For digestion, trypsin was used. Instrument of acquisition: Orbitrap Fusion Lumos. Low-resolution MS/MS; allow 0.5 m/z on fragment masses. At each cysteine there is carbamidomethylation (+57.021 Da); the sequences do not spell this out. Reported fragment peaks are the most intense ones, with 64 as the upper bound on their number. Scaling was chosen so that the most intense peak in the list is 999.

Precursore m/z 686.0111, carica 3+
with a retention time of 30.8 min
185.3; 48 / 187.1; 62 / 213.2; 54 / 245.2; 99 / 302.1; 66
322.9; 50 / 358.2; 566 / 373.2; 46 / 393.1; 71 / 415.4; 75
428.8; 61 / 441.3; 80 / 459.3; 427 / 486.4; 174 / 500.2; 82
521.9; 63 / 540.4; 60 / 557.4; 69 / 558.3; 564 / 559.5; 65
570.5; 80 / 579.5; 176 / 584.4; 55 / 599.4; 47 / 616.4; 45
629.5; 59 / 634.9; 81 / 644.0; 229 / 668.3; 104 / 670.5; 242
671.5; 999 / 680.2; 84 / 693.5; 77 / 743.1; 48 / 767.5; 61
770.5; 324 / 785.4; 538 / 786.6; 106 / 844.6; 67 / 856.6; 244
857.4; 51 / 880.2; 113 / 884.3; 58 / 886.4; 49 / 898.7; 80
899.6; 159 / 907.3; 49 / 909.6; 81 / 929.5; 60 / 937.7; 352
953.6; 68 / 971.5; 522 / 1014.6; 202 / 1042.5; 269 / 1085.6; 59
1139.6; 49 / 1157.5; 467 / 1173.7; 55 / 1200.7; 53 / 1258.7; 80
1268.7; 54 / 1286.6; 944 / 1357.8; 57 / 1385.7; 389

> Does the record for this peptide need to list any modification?
No, there is none to report.

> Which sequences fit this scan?
* LRDDGLDADADEVIVTPGGK (confident, 99%)

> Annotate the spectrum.
y2-NH3+ at 187.1 | y4+ at 358.2 | b7++ at 393.1 | b8++ at 428.8 | y5-H2O+ at 441.3 | y5+ at 459.3 | b9++ at 486.4 | b4+ at 500.2 | b10++ at 521.9 | y6-H2O+ at 540.4 | b5+ at 557.4 | y6+ at 558.3 | y6+ isotope at 559.5 | b11-H2O++ at 570.5 | b11++ at 579.5 | b12-H2O++ at 634.9 | b12++ at 644.0 | b6+ at 670.5 | y7+ at 671.5 | precursor-H2O+++ at 680.2 | b13++ at 693.5 | b7-H2O+ at 767.5 | y8+ at 770.5 | b7+ at 785.4 | b7+ isotope at 786.6 | b8+ at 856.6 | b8+ isotope at 857.4 | b17++ at 898.7 | y9+ at 899.6 | b9+ at 971.5 | y10+ at 1014.6 | b10+ at 1042.5 | y11+ at 1085.6 | b11-H2O+ at 1139.6 | b11+ at 1157.5 | y12+ at 1200.7 | b12+ at 1286.6 | b13+ at 1385.7